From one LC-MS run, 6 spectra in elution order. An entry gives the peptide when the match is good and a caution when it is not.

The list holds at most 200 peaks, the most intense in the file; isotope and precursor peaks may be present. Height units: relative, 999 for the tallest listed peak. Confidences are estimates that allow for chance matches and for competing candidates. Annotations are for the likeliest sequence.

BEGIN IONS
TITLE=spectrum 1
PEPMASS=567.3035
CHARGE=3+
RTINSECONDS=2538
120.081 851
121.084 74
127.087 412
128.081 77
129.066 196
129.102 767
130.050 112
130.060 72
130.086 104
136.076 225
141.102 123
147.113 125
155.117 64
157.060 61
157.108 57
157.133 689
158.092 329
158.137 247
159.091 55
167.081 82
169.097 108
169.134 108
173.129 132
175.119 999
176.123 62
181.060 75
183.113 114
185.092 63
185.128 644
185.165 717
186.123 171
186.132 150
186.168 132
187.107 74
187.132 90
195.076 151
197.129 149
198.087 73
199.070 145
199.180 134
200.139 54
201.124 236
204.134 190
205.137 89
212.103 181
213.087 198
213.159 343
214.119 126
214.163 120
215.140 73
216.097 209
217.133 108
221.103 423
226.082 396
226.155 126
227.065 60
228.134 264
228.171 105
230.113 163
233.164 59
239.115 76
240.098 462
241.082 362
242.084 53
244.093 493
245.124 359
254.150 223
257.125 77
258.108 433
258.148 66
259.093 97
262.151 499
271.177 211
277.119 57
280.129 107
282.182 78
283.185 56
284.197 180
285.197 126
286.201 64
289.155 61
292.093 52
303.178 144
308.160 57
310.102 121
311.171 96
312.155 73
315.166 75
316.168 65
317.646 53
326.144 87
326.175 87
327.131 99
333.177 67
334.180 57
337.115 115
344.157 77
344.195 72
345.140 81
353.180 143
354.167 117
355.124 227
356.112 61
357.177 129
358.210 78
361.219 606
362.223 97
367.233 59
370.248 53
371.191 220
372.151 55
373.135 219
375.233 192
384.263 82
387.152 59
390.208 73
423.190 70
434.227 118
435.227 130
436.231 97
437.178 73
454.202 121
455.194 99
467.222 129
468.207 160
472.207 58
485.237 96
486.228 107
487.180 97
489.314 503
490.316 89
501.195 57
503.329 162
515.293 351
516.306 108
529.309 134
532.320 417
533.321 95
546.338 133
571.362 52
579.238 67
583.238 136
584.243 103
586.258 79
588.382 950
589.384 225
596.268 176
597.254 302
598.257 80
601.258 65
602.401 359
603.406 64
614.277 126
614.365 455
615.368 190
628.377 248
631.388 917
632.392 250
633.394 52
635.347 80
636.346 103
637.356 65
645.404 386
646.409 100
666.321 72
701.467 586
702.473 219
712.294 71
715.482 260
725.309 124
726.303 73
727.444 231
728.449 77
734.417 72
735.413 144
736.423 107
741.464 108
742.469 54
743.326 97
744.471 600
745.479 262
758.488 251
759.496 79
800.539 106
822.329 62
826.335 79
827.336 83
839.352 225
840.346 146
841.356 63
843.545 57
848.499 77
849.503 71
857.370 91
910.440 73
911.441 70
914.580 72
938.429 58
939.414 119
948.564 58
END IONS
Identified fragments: y1 = 175.119, y2 = 262.151, y3 = 361.219, y4 = 532.320, y5 = 631.388, y6 = 744.471, y7 = 843.545, b2 = 258.108, b3 = 371.191, b4 = 485.237, b5 = 614.277, b6 = 743.326, b7 = 857.370, y1-H2O = 157.108, y1-NH3 = 158.092, y2-NH3 = 245.124, y3-NH3 = 344.195, y4-NH3 = 515.293, y4-NH3^2 = 258.148, y5-NH3 = 614.365, y6-NH3 = 727.444, b2-H2O = 240.098, b2-NH3 = 241.082, b3-H2O = 353.180, b3-NH3 = 354.167, b4-H2O = 467.222, b4-NH3 = 468.207, b5-H2O = 596.268, b5-NH3 = 597.254, b6-H2O = 725.309, b7-H2O = 839.352, b8-H2O = 938.429, a2 = 230.113, NEE-H2O internal = 355.124, EIN internal = 357.177, K[+43.0058]VS internal = 358.210, VK[+43.0058]V internal = 370.248, NEE internal = 373.135, IVK[+43.0058] internal = 384.263, EENV internal = 472.207, NEEN internal = 487.180, y1 iso1 = 176.123, b2-NH3 iso1 = 242.084, y3 iso1 = 362.223, y4 iso1 = 533.321, b5-NH3 iso1 = 598.257, y5-NH3 iso1 = 615.368, y5 iso1 = 632.392, y5 iso2 = 633.394, y6-NH3 iso1 = 728.449, y6 iso1 = 745.479
What it could be:
#1 QEINEENVIVK[+43.0058]VSR (high)
Molecular formula: C71H122N22O26
Explained intensity: 34%
Bond coverage: 12 of 13

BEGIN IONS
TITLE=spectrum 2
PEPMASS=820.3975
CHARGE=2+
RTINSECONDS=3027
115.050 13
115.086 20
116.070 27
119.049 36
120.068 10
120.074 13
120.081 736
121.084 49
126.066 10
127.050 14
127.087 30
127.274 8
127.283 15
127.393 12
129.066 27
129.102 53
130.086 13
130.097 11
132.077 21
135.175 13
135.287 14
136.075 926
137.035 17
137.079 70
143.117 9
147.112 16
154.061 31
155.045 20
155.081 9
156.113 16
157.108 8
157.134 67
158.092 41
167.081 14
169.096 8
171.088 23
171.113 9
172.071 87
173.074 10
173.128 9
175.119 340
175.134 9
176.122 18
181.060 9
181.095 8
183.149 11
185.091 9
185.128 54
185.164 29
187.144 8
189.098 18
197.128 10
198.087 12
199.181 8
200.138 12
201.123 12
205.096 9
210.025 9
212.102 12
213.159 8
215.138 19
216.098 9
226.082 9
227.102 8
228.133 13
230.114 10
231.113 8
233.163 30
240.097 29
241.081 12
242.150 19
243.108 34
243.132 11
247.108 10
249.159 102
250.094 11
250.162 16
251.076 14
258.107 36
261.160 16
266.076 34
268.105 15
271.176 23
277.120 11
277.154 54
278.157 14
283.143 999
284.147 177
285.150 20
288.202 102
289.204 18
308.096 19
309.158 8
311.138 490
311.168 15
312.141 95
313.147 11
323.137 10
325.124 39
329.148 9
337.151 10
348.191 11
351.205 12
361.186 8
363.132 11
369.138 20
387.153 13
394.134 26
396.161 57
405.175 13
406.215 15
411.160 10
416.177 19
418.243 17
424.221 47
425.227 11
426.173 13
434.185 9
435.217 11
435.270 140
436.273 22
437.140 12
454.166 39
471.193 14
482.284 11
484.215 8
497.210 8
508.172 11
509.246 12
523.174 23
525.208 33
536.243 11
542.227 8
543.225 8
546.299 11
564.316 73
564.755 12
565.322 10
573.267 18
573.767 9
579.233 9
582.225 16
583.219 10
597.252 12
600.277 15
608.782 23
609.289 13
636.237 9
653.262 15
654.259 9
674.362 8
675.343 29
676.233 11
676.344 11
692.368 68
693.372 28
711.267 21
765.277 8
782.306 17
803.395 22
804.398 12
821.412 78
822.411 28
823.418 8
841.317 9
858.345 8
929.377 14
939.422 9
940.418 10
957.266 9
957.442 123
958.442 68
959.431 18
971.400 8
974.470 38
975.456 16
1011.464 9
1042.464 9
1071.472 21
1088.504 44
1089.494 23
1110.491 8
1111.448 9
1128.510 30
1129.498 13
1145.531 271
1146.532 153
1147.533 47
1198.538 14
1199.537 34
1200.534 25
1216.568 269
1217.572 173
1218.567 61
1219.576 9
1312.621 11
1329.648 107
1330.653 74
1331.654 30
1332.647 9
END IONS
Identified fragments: y1 = 175.119, y2 = 288.202, y3 = 435.270, y4 = 564.316, y5 = 692.368, y7 = 974.470, y8 = 1088.504, y9 = 1145.531, y9^2 = 573.267, y10 = 1216.568, y10^2 = 608.782, y11 = 1329.648, b2 = 311.138, b3 = 424.221, y1-H2O = 157.108, y1-NH3 = 158.092, y2-NH3 = 271.176, y3-NH3 = 418.243, y4-H2O = 546.299, y5-H2O = 674.362, y5-NH3 = 675.343, y6-H2O = 803.395, y7-NH3 = 957.442, y8-NH3 = 1071.472, y8-NH3^2 = 536.243, y9-NH3 = 1128.510, y9-NH3^2 = 564.755, y10-NH3 = 1199.537, y10-NH3^2 = 600.277, y11-NH3 = 1312.621, b3-H2O = 406.215, a2 = 283.143, AG internal = 129.066, LA-CO internal = 157.134, GN internal = 172.071, LA internal = 185.128, EQ-CO internal = 230.114, FL-CO internal = 233.163, EQ-H2O internal = 240.097, LAG internal = 242.150, AGN internal = 243.108, YL-CO internal = 249.159, EQ internal = 258.107, FL internal = 261.160, NH[+15.9949] internal = 268.105, EF internal = 277.120, YL internal = 277.154, GNH[+15.9949] internal = 325.124, YLA internal = 348.191, AGNH[+15.9949] internal = 396.161, QEF internal = 405.175, H[+15.9949]EQ internal = 411.160, GNH[+15.9949]E internal = 454.166, imm(F) = 120.081, imm(Y) = 136.075, imm(F) iso1 = 121.084, imm(Y) iso1 = 137.079, GN internal iso1 = 173.074, y1 iso1 = 176.122, YL-CO internal iso1 = 250.162, YL internal iso1 = 278.157, a2 iso1 = 284.147, a2 iso2 = 285.150, y2 iso1 = 289.204, b2 iso1 = 312.141, b2 iso2 = 313.147, b3 iso1 = 425.227, y3 iso1 = 436.273, y4 iso1 = 565.322, y9^2 iso1 = 573.767, y10^2 iso1 = 609.289, y5-NH3 iso1 = 676.344, y5 iso1 = 693.372, y6-H2O iso1 = 804.398, y7-NH3 iso1 = 958.442, y9 iso1 = 1146.532, y9 iso2 = 1147.533, y10-NH3 iso1 = 1200.534, y10 iso1 = 1217.572, y10 iso2 = 1218.567, y10 iso3 = 1219.576, y11 iso1 = 1330.653, y11 iso2 = 1331.654, y11 iso3 = 1332.647
What it could be:
#1 FYLAGNH[+15.9949]EQEFLR (moderate)

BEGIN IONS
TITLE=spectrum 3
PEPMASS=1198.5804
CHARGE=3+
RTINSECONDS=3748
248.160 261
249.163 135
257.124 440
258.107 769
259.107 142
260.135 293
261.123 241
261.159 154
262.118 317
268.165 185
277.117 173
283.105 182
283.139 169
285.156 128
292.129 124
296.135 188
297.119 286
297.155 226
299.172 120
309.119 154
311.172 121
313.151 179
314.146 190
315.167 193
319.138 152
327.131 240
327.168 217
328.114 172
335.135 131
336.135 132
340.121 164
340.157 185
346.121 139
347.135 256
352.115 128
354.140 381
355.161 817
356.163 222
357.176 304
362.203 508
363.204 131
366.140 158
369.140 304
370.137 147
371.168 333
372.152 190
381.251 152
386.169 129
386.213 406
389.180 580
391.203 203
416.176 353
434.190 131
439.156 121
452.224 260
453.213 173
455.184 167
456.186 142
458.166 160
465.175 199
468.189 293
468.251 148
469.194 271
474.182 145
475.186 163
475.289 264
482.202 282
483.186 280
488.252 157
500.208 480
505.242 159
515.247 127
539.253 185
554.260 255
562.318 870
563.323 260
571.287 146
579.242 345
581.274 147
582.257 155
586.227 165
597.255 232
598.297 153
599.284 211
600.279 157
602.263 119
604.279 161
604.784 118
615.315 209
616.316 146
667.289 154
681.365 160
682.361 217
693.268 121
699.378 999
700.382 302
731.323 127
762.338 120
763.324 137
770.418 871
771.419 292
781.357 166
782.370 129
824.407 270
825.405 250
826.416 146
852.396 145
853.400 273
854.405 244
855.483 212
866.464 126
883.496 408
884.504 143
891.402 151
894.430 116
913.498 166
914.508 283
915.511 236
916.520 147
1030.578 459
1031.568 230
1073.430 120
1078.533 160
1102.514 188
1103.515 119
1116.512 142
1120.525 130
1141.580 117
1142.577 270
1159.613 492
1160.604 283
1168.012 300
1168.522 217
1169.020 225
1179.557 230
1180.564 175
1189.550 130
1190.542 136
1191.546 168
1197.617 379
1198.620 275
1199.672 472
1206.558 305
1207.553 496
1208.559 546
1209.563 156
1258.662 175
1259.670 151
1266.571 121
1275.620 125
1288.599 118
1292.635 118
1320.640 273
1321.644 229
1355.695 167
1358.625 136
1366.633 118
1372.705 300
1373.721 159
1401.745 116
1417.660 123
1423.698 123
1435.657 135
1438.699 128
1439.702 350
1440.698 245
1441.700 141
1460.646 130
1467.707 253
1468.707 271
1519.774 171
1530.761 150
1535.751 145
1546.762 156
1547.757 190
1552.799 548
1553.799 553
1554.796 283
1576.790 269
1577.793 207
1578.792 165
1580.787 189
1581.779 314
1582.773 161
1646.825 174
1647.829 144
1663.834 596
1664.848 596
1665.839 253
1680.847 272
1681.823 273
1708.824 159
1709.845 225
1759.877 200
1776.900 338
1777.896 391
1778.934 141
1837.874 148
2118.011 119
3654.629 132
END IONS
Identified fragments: y2 = 248.160, y3 = 362.203, y4 = 475.289, y5 = 562.318, y6 = 699.378, y7 = 770.418, y8 = 883.496, y9 = 1030.578, y10 = 1159.613, y11 = 1258.662, y12 = 1372.705, y13 = 1519.774, y14 = 1576.790, y15 = 1663.834, y16 = 1776.900, y28^2 = 1546.762, b4 = 371.168, b5 = 500.208, b6 = 599.284, b10 = 1073.430, y6-H2O = 681.365, y6-NH3 = 682.361, y8-NH3 = 866.464, y10-H2O = 1141.580, y10-NH3 = 1142.577, y12-NH3 = 1355.695, y15-NH3 = 1646.825, y16-NH3 = 1759.877, y26-H2O^2 = 1423.698, b4-NH3 = 354.140, b5-H2O = 482.202, b5-NH3 = 483.186, b6-H2O = 581.274, b6-NH3 = 582.257, b23-NH3^2 = 1208.559, a6 = 571.287, SGF internal = 292.129, AHS internal = 296.135, KEG-H2O internal = 297.155, GQQ internal = 314.146, KEG internal = 315.167, GFN internal = 319.138, QEV internal = 357.176, QQE internal = 386.169, HSLN internal = 452.224, SEEQ internal = 474.182, EEQK internal = 515.247, y3 iso1 = 363.204, y5 iso1 = 563.323, y6 iso1 = 700.382, y7 iso1 = 771.419, y8 iso1 = 884.504, y11 iso1 = 1259.670, y14 iso1 = 1577.793, y14 iso2 = 1578.792, y15-NH3 iso1 = 1647.829, y15 iso1 = 1664.848, y15 iso2 = 1665.839, y16 iso1 = 1777.896
What it could be:
#1 GGQQEVESEEQKEGNSVLSGFNVEFLAHSLNTK selected as M+2 (high)
Molecular formula: C153H239N43O57
Explained intensity: 36%
Bond coverage: 19 of 32

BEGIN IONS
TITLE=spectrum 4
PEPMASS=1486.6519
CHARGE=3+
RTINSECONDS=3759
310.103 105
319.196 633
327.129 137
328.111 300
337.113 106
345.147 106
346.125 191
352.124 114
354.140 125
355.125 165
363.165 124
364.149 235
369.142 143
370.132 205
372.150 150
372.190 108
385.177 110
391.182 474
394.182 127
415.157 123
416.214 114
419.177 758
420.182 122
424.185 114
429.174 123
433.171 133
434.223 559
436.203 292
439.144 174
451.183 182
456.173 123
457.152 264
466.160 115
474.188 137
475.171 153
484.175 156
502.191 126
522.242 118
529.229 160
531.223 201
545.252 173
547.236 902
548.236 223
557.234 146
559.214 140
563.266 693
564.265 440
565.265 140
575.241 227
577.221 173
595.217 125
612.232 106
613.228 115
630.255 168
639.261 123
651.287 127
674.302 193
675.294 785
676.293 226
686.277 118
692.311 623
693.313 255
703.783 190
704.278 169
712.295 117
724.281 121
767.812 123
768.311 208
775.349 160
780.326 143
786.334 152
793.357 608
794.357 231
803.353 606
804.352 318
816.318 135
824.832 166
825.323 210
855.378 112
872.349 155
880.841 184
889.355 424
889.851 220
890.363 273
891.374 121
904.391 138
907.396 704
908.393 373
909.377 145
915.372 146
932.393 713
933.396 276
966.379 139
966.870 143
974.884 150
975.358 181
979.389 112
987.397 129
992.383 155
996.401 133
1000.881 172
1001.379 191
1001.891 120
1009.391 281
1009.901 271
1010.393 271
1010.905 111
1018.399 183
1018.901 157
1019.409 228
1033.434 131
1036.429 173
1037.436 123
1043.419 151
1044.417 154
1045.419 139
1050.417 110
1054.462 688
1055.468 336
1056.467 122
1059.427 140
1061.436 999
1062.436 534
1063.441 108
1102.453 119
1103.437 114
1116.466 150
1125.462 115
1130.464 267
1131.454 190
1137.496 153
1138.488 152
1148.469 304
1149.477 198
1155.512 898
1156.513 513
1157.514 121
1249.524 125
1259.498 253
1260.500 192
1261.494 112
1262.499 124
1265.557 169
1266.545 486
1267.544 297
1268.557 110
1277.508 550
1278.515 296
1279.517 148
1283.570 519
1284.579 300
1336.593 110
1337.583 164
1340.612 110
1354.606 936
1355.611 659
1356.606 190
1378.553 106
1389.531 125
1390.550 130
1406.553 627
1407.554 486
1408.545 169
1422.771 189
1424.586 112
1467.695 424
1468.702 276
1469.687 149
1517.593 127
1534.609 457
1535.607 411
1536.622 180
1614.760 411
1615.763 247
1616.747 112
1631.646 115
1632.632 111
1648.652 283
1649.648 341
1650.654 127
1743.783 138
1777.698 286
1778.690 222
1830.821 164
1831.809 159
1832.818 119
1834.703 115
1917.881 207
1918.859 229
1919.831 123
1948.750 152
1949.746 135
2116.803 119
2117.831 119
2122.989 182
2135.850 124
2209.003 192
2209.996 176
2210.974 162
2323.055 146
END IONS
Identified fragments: y3 = 319.196, y4 = 434.223, y5 = 563.266, y6 = 692.311, y7 = 793.357, y8 = 907.396, y9 = 1054.462, y10 = 1155.512, y11 = 1283.570, y12 = 1354.606, y13 = 1467.695, y14 = 1614.760, y16 = 1830.821, y17 = 1917.881, y20 = 2209.003, b4 = 419.177, b5 = 547.236, b6 = 675.294, b14 = 1649.648, b14^2 = 825.323, b19 = 2135.850, y4-H2O = 416.214, y5-H2O = 545.252, y6-H2O = 674.302, y7-H2O = 775.349, y10-H2O = 1137.496, y11-H2O = 1265.557, y11-NH3 = 1266.545, y12-H2O = 1336.593, y12-NH3 = 1337.583, b5-H2O = 529.229, b7-H2O = 786.334, b8-H2O = 915.372, b9-H2O = 1044.417, b12-H2O = 1389.531, b13-H2O = 1517.593, b14-H2O^2 = 816.318, b15-H2O^2 = 880.841, b17-H2O^2 = 966.379, b19-H2O^2 = 1059.427, b20-NH3^2 = 1116.466, a4 = 391.182, EES-H2O internal = 328.111, EES internal = 346.125, EQN-H2O internal = 354.140, TFN internal = 363.165, SEF internal = 364.149, EQN internal = 372.150, HQQ internal = 394.182, NEGN internal = 415.157, QNEG internal = 429.174, FSSE internal = 451.183, b4 iso1 = 420.182, b5 iso1 = 548.236, y5 iso1 = 564.265, y5 iso2 = 565.265, b6 iso1 = 676.293, y6 iso1 = 693.313, y7 iso1 = 794.357, y8 iso1 = 908.393, b9-H2O iso1 = 1045.419, y9 iso1 = 1055.468, y9 iso2 = 1056.467, y10 iso1 = 1156.513, y10 iso2 = 1157.514, y11-NH3 iso1 = 1267.544, y11-NH3 iso2 = 1268.557, y11 iso1 = 1284.579, y12 iso1 = 1355.611, y12 iso2 = 1356.606, y13 iso1 = 1468.702, y14 iso1 = 1615.763, b14 iso1 = 1650.654, y20 iso1 = 2209.996
What it could be:
#1 SGHHQQEEESEEQNEGNSVLSGFSSEFLAQTFNTEEDTAK selected as M+1 (high)
Molecular formula: C185H274N52O77
Explained intensity: 48%
Bond coverage: 20 of 39

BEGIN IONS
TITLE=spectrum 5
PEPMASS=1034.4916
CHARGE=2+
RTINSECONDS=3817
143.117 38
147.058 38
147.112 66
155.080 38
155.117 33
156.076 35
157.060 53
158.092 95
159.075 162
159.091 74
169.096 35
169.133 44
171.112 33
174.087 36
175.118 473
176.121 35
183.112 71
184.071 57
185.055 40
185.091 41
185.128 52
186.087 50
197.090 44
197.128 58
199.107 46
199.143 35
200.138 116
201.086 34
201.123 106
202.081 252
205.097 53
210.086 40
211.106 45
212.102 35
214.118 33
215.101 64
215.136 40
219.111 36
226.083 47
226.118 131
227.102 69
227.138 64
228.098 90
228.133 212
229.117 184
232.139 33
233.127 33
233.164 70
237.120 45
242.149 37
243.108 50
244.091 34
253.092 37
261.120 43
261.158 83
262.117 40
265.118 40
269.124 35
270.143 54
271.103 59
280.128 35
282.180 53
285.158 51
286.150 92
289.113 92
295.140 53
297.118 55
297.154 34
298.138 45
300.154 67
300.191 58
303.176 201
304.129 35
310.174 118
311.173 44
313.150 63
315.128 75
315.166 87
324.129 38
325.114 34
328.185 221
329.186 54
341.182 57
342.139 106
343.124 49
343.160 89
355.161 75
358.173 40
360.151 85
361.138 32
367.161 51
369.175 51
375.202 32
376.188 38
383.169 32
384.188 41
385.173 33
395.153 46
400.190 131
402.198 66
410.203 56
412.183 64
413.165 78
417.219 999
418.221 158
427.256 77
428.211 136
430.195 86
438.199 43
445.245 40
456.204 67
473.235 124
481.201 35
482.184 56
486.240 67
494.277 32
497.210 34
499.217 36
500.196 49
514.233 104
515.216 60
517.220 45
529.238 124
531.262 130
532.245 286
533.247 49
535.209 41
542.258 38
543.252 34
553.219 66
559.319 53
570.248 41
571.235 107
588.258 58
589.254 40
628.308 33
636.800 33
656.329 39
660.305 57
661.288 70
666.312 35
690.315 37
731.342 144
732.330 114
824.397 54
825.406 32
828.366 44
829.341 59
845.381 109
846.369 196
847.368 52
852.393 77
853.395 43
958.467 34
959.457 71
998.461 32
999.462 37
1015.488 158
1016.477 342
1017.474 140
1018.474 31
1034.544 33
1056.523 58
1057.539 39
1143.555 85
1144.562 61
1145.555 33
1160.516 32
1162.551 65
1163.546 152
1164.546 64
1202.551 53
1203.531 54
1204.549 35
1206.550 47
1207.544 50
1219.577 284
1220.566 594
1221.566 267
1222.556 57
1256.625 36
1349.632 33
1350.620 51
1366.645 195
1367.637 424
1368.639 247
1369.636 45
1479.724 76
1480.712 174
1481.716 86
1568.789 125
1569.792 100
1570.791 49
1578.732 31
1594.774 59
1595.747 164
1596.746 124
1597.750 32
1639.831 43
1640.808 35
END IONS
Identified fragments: y1 = 175.118, y2 = 303.176, y3 = 417.219, y4 = 532.245, y5 = 661.288, y6 = 732.330, y7 = 846.369, y8 = 959.457, y9 = 1016.477, y10 = 1163.546, y11 = 1220.566, y12 = 1367.637, y13 = 1480.712, y14 = 1595.747, b2 = 159.075, b4 = 360.151, b5 = 473.235, b6 = 588.258, y1-NH3 = 158.092, y2-NH3 = 286.150, y3-NH3 = 400.190, y4-H2O = 514.233, y4-NH3 = 515.216, y7-H2O = 828.366, y7-NH3 = 829.341, y9-H2O = 998.461, y9-NH3 = 999.462, y11-H2O = 1202.551, y11-NH3 = 1203.531, y12-H2O = 1349.632, y12-NH3 = 1350.620, y14-NH3 = 1578.732, b3-H2O = 228.098, b4-H2O = 342.139, b4-NH3 = 343.124, b5-NH3 = 456.204, b6-H2O = 570.248, b6-NH3 = 571.235, GI-CO internal = 143.117, GI internal = 171.112, SN-CO internal = 174.087, SN-H2O internal = 184.071, NA internal = 186.087, NL-CO internal = 200.138, AE internal = 201.086, LD-CO internal = 201.123, SN internal = 202.081, FG internal = 205.097, NL internal = 228.133, LD internal = 229.117, LF-CO internal = 233.164, NQ internal = 243.108, LF internal = 261.158, GFG internal = 262.117, SSN-H2O internal = 271.103, GIN internal = 285.158, SSN internal = 289.113, NAE-H2O internal = 297.118, SNL-H2O internal = 297.154, NAE internal = 315.128, SNL internal = 315.166, NLD internal = 343.160, GFGI internal = 375.202, DLF internal = 376.188, SSNL internal = 402.198, INAE internal = 428.211, SNLD internal = 430.195, y1 iso1 = 176.121, y3 iso1 = 418.221, y4 iso1 = 533.247, y7 iso1 = 847.368, y9 iso1 = 1017.474, y9 iso2 = 1018.474, y10 iso1 = 1164.546, y11 iso1 = 1221.566, y12 iso1 = 1368.639, y12 iso2 = 1369.636, y13 iso1 = 1481.716, y14 iso1 = 1596.746, y14 iso2 = 1597.750
What it could be:
#1 ASSNLDLFGFGINAEN[+0.9840]NQR (low)
#2 ASSNLDLFGFGIN[+0.9840]AENNQR (very low)
#3 ASSNLDLFGFGINAENN[+0.9840]QR (very low)
Positional isomers that this scan does not fully resolve.

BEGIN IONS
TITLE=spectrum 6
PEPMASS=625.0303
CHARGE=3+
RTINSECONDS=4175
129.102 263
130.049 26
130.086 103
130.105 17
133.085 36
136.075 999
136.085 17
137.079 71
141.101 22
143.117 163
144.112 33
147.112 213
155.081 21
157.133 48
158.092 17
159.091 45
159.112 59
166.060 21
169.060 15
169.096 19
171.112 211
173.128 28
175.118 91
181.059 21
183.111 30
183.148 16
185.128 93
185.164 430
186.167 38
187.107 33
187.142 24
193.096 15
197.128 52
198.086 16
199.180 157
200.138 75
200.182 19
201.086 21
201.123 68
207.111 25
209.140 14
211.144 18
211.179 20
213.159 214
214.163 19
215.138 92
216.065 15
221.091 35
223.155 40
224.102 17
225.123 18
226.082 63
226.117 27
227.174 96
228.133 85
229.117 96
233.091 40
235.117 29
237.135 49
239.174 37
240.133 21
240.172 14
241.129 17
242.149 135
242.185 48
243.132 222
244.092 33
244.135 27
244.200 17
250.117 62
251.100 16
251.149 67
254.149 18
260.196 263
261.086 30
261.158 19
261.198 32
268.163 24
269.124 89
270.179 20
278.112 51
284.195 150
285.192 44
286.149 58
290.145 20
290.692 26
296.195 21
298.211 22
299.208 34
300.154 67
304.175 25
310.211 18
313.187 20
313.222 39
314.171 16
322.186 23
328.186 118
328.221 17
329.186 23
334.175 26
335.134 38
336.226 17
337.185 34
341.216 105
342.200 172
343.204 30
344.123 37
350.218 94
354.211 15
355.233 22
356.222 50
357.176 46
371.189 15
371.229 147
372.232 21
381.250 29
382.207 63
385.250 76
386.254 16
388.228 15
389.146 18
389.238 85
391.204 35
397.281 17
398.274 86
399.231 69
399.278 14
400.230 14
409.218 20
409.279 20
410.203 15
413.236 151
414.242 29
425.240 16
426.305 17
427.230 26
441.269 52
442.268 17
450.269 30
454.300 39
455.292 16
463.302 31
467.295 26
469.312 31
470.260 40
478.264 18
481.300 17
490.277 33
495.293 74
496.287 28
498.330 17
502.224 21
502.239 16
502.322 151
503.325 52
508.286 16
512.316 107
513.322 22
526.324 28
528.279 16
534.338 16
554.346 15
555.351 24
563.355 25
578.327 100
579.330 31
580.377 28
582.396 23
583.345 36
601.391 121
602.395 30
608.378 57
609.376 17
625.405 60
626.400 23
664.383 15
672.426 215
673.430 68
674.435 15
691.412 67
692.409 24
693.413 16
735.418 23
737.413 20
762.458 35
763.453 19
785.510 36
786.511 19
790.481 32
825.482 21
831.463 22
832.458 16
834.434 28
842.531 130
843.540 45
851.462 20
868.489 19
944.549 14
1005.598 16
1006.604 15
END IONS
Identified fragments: y1 = 147.112, y2 = 260.196, y3 = 389.238, y4 = 502.322, y5 = 601.391, y6 = 672.426, y7 = 785.510, y8 = 842.531, y9 = 1005.598, b2 = 227.174, b3 = 398.274, b4 = 512.316, b7 = 868.489, y1-H2O = 129.102, y1-NH3 = 130.086, y2-H2O = 242.185, y3-H2O = 371.229, b3-NH3 = 381.250, b4-NH3 = 495.293, b5-NH3 = 608.378, b6-NH3 = 737.413, b7-NH3 = 851.462, a2 = 199.180, GLA internal = 242.149, LAV internal = 284.195, YGL internal = 334.175, NYG internal = 335.134, GLAV internal = 341.216, VLE internal = 342.200, NIE internal = 357.176, LAVL internal = 397.281, LK[+43.0058]N internal = 399.231, AVLE internal = 413.236, K[+43.0058]NIE internal = 528.279, imm(Y) = 136.075, y1-H2O iso1 = 130.105, imm(Y) iso1 = 137.079, a2 iso1 = 200.182, y2 iso1 = 261.198, VLE internal iso1 = 343.204, y3-H2O iso1 = 372.232, b3 iso1 = 399.278, LK[+43.0058]N internal iso1 = 400.230, AVLE internal iso1 = 414.242, y4 iso1 = 503.325, b4 iso1 = 513.322, y5 iso1 = 602.395, b5-NH3 iso1 = 609.376, y6 iso1 = 673.430, y6 iso2 = 674.435, y7 iso1 = 786.511, y8 iso1 = 843.540, y9 iso1 = 1006.604
What it could be:
#1 LLK[+43.0058]NIENYGLAVLEIK (high)
Molecular formula: C86H145N21O25
Explained intensity: 45%
Bond coverage: 12 of 15

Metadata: The proteins underwent trypsin digestion. Fragmentation by HCD.